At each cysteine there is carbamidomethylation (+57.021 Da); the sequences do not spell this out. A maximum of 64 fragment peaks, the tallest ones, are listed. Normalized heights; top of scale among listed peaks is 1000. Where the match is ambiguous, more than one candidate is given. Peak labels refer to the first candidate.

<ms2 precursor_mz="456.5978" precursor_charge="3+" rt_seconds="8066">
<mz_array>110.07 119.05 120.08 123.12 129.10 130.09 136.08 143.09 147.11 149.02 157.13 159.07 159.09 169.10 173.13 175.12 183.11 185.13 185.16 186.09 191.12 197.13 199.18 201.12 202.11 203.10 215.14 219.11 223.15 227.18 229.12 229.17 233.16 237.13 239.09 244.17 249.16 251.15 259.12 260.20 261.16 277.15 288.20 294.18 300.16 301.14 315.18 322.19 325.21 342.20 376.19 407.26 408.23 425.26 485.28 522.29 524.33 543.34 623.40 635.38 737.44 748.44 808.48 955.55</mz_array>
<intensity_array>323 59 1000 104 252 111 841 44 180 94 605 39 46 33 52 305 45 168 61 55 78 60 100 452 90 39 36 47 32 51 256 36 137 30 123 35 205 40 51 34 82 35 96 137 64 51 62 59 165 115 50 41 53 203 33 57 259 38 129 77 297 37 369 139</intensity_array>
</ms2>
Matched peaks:
175.12 y(1)
288.20 y(2)
425.26 y(3)
524.33 y(4)
623.40 y(5)
737.44 y(6)
808.48 y(7)
955.55 y(8)
185.13 b(2)
300.16 b(3)
408.23 y(3)-NH3
157.13 a(2)
186.09 AN internal
191.12 FA-CO internal
201.12 LD-CO internal
219.11 FA internal
223.15 HI-CO internal
229.12 LD internal
233.16 LF-CO internal
237.13 VH internal
251.15 HI internal
261.16 LF internal
342.20 LDL internal
376.19 DLF internal
110.07 imm(H)
120.08 imm(F)
Peptide: ALDLFANVVHIR (confidence 99%)
Monoisotopic mass: 1366.7721 Da
Error: -0.4 ppm
Share of listed intensity explained: 60%
Bonds covered: 10 of 11
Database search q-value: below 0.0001
Order taken from the database: A1-L2

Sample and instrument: Species: Schistosoma mansoni. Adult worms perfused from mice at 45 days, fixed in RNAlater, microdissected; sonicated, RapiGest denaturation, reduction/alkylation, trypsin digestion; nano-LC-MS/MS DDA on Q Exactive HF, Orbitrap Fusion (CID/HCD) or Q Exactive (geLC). Sample details: material: male head; time: adult, 45 days after mouse infection; sex: male. Digestion protease: trypsin.